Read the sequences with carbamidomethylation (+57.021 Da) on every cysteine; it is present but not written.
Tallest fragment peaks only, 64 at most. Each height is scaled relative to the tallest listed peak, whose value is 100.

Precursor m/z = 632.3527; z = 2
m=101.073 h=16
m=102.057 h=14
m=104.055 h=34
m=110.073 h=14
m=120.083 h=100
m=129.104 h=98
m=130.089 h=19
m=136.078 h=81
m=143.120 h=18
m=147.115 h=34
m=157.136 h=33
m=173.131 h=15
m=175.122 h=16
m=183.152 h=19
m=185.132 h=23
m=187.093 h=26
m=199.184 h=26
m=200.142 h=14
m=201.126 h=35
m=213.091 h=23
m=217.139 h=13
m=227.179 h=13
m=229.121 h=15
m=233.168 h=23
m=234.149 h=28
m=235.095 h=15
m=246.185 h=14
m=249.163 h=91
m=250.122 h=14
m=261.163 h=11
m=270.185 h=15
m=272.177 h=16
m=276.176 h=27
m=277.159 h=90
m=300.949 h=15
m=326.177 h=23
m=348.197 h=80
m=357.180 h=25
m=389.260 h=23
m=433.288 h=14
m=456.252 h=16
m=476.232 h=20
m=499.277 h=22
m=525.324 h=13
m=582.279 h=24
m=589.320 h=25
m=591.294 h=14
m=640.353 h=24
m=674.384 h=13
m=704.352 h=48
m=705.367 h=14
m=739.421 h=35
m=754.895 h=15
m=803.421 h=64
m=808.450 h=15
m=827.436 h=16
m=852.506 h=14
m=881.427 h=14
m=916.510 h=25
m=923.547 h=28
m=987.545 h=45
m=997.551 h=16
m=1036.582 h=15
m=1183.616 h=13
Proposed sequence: YLAIVDLGM[Oxidation]PR
Posterior probability: 99%
Intensity explained: 42%
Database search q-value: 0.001
Protein: Glutamyl-tRNA reductase (hemA, A0A1D2KTM0)
Neutral mass: 1262.691 Da
Order not fixed by the main ion series: Y1-L2, G8-M9
Labelled peaks: a2 at 249.16, b2 at 277.16, imm. Y at 136.08, b3 at 348.20, y7 at 803.42, y6 at 704.35, y9 at 987.55, y7-CH4SO at 739.42, imm. M at 104.06, y9-CH4SO at 923.55, y8 at 916.51, y5 at 589.32, y6-CH4SO at 640.35, y4 at 476.23, y1 at 175.12, y2 at 272.18, y8-CH4SO at 852.51, y5-CH4SO at 525.32

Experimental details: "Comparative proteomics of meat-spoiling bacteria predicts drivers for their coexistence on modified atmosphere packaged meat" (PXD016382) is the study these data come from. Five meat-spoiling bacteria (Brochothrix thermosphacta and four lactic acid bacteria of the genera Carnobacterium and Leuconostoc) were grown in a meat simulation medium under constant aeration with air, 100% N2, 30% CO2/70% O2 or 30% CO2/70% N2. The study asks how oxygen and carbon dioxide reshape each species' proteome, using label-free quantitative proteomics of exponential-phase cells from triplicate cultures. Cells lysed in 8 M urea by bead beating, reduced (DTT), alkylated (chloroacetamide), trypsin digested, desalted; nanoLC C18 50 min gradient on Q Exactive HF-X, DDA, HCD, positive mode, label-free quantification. Sample details: material: bacterial cells; medium: meat simulation medium; time: exponential growth phase. Proteins were subjected to digestion with trypsin. Note that the data were acquired on Q Exactive HF-X with HCD fragmentation.